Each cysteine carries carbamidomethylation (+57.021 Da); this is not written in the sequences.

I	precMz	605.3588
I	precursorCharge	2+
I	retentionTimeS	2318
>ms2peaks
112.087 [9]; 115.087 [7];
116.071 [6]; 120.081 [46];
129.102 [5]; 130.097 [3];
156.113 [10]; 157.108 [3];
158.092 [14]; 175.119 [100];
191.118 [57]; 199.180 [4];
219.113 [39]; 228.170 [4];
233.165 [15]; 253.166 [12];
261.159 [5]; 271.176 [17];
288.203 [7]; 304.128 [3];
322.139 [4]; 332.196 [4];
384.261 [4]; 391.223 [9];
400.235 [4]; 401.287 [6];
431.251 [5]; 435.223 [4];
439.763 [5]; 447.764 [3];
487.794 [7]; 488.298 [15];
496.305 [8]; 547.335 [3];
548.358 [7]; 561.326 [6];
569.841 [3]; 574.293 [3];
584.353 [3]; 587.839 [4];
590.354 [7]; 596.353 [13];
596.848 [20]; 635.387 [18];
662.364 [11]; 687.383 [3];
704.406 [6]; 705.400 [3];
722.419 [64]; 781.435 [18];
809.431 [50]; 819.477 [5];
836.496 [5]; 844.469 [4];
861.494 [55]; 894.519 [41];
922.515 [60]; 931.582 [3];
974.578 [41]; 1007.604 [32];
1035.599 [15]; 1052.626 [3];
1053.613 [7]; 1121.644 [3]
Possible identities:
1) AFIRSSFLIR (99%)
Modified residues: none | Theoretical neutral mass: 1208.7030 Da | Matched intensity: 88% | Measured neutral mass: 1208.703 Da | Order not shown by the fragments: none
Fragment annotation: Imm-R-NH3 = 112.087 | Imm-F = 120.081 | y1-H2O = 157.108 | y1-NH3 = 158.092 | y1 = 175.119 | a2 = 191.118 | b2 = 219.113 | internal FI-CO = 233.165 | internal FI = 261.159 | y2-NH3 = 271.176 | y2 = 288.203 | internal SSF-H2O = 304.128 | internal SSF = 322.139 | b3 = 332.196 | y3-NH3 = 384.261 | y3 = 401.287 | y7-NH3++ = 431.251 | internal SSFL = 435.223 | y7++ = 439.763 | y8-NH3++ = 487.794 | b4 = 488.298 | y8++ = 496.305 | y4 = 548.358 | y9-NH3++ = 561.326 | y9++ = 569.841 | p-H2O++ = 596.353 | p-NH3++ = 596.848 | y5 = 635.387 | b6 = 662.364 | y6-H2O = 704.406 | y6-NH3 = 705.400 | y6 = 722.419 | a7 = 781.435 | b7 = 809.431 | y7-NH3 = 861.494 | a8 = 894.519 | b8 = 922.515 | y8-NH3 = 974.578 | a9 = 1007.604 | b9 = 1035.599 | y9-NH3 = 1121.644

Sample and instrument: The sample: run type: standard. The experiment used HCD for fragmentation. These are synthetic peptides, not a digest.